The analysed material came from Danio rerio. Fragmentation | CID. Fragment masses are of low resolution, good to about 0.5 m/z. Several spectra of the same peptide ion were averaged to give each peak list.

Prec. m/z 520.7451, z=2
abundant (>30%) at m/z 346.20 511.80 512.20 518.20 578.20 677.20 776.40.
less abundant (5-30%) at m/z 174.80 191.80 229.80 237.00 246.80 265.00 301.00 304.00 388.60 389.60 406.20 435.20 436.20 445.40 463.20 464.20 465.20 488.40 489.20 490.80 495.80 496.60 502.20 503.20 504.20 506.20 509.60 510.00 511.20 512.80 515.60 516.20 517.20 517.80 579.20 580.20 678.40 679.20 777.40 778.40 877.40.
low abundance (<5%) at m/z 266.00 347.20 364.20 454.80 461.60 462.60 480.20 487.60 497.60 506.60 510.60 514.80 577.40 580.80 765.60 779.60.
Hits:
1. YTVVNC(+57.02)ER	0.99
Modifications: carbamidomethylation on C6
Order taken from the database: E7-R8
Explained peaks: a2 237.00 | b2 265.00 | y2 304.00 | b3-H2O 346.20 | b3 364.20 | y6++ 388.60 | a4 435.20 | b4 463.20 | y3 464.20 | y3 isotope 465.20 | parent-H2O++ 511.80 | b5 577.40 | y4 578.20 | y4 isotope 579.20 | y5 677.20 | y6 776.40 | y6 isotope 777.40 | y7 877.40